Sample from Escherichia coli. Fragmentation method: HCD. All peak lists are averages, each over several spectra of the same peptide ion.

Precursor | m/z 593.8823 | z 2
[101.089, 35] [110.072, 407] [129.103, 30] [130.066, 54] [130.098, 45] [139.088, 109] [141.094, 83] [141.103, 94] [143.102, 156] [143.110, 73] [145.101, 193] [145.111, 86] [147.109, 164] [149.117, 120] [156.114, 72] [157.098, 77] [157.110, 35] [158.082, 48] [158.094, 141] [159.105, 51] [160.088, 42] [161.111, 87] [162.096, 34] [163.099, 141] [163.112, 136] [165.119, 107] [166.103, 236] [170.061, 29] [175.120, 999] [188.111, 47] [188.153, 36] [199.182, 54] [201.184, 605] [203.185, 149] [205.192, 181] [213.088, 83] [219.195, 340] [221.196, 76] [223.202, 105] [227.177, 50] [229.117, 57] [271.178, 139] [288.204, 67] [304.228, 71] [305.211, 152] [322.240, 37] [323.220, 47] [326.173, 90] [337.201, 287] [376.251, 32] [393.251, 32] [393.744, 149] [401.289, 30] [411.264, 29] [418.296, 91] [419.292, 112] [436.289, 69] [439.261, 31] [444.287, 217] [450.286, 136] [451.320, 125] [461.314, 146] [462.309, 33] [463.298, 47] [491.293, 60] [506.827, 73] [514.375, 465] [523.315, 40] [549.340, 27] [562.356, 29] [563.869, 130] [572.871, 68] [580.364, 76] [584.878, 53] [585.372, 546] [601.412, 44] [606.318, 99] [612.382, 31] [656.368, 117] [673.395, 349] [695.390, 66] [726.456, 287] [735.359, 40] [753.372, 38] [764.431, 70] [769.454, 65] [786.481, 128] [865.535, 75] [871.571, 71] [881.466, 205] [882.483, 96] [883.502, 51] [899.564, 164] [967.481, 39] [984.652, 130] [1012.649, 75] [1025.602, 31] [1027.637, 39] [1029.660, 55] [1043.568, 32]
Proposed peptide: [iTRAQ8plex]-RPDLIIR [very high]
Formula: C46[13C]7H95N16[15N]O13; Theoretical neutral mass: 1185.7500 Da; Share of listed intensity explained: 40%; Bond coverage: 5 of 6
Annotated peaks: 157.11 = y1-H2O, 158.09 = y1-NH3, 175.12 = y1, 271.18 = y2-NH3, 288.20 = y2, 305.21 = cleaved tag, 326.17 = int PDL, 393.74 = b4++, 401.29 = y3, 439.26 = int PDLI, 450.29 = b5++, 461.31 = b1, 462.31 = b1 isotope, 506.83 = b6++, 514.38 = y4, 584.88 = precursor-H2O++, 585.37 = precursor-NH3++, 656.37 = b3-NH3, 673.40 = b3, 726.46 = y6, 769.45 = b4-NH3, 786.48 = b4, 871.57 = a5, 899.56 = b5, 984.65 = a6, 1012.65 = b6